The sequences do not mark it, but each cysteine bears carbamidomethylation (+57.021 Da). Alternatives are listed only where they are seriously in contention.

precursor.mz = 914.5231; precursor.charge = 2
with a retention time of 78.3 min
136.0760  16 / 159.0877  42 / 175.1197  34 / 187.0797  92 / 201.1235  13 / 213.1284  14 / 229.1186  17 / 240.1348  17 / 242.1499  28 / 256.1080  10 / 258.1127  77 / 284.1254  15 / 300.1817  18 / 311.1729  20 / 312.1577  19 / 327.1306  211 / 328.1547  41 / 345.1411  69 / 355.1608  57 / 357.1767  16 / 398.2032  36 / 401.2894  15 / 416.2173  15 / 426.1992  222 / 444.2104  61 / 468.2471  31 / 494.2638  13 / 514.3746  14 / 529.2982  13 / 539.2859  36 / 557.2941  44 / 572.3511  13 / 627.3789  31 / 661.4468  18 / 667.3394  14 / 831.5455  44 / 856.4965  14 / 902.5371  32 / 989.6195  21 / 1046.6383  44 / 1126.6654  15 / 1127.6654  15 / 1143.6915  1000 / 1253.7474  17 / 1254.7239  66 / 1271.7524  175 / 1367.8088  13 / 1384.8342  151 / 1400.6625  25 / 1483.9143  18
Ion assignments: 175.1197 y1, 242.1499 LQ internal, 258.1127 b3, 327.1306 b4-H2O, 345.1411 b4, 401.2894 y3, 416.2173 a5, 426.1992 b5-H2O, 444.2104 b5, 514.3746 y4, 529.2982 a6, 539.2859 b6-H2O, 557.2941 b6, 572.3511 y11(2+), 627.3789 y12-H2O(2+), 661.4468 y5, 667.3394 b7-H2O, 831.5455 y7, 989.6195 y9, 1046.6383 y10, 1126.6654 y11-NH3, 1127.6654 y11-NH3+i, 1143.6915 y11, 1253.7474 y12-H2O, 1254.7239 y12-NH3, 1271.7524 y12, 1367.8088 y13-NH3, 1384.8342 y13, 1483.9143 y14
Shortlist:
- DAASVLQPGSAGLFLLIR, probability 0.99
Mods: none; Monoisotopic mass: 1827.0254 Da; Error: +3.4 ppm; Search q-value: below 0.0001; Protein: DUF1269 domain-containing protein (BruAb2_0845, Q577E7); Protein positions: 106-123; Protein's organism: Brucella abortus; Measured neutral mass: 1827.032 Da

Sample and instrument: Taxonomy: Brucella abortus. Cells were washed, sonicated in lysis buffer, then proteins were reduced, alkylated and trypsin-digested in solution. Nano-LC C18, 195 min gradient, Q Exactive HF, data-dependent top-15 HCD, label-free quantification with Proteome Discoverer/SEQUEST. Enzyme: trypsin.